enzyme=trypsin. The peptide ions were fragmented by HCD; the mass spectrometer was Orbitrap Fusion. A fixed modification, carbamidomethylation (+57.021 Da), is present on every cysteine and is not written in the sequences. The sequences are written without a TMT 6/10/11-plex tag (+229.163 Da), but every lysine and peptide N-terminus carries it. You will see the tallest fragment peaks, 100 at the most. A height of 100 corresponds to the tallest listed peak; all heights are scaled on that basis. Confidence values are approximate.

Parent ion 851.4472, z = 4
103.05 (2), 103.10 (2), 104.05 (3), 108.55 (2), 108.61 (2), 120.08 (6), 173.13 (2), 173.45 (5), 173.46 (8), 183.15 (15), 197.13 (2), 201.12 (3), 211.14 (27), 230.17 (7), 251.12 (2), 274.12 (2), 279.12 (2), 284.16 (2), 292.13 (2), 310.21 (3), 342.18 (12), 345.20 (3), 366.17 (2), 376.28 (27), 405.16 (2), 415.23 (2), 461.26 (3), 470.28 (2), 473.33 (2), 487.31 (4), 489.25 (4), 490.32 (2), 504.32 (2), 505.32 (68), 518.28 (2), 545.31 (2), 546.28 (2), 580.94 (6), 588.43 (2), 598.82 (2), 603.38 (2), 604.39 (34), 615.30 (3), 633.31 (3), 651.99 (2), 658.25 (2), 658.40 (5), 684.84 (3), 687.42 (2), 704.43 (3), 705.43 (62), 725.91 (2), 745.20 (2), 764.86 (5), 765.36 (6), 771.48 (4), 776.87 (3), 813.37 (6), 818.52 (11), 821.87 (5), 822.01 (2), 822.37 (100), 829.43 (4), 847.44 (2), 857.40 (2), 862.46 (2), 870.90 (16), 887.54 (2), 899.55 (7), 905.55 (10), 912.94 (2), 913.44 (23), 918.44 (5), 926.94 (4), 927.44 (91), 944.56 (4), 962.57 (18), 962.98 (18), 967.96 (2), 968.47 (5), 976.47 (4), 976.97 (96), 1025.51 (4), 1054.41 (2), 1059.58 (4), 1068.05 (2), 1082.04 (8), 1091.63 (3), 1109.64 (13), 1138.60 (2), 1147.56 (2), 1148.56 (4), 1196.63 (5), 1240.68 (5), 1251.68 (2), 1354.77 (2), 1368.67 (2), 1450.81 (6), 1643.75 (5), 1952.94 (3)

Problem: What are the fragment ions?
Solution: imm. M (104.05); imm. F (120.08); int. IS-CO (173.13); int. PL-CO (183.15); int. VP (197.13); int. IS (201.12); int. PL (211.14); tag ion (230.17); int. MF-CO (251.12); int. FGS-H2O (274.12); int. MF (279.12); int. FGS (292.13); int. PLV (310.21); int. PLM (342.18); b1 (345.20); y1 (376.28); y2-H2O (487.31); int. PLMF (489.25); y2 (505.32); b3 (545.31); int. PLMFG (546.28); b8^2+ (598.82); y3 (604.39); int. PLMFGS (633.31); b4 (658.40); b10^2+ (684.84); y4-H2O (687.42); y4 (705.43); y11^2+ (725.91); b11^2+ (764.86); b11^2+ isotope (765.36); b5 (771.48); b12-H2O^2+ (813.37); y5 (818.52); b12^2+ (822.37); b13^2+ (870.90); y6-H2O (887.54); b6 (899.55); y6 (905.55); b14-H2O^2+ (918.44); b14^2+ (927.44); y7-H2O (944.56); y7 (962.57); b15-H2O^2+ (967.96); b15^2+ (976.97); b16^2+ (1025.51); b7 (1059.58); b17^2+ (1082.04); y8-H2O (1091.63); y8 (1109.64); b18^2+ (1147.56); b8 (1196.63); y9 (1240.68); b10 (1368.67); y11 (1450.81); b12 (1643.75); b15 (1952.94)

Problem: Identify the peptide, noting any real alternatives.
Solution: DISILQCHGDCDPLVPLMFGSLTVEK (firm)

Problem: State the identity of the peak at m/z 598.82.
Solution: It is b8^2+ at m/z 598.82: the first 8 residues (DISILQCH), charge 2+.

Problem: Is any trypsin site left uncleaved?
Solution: It has none.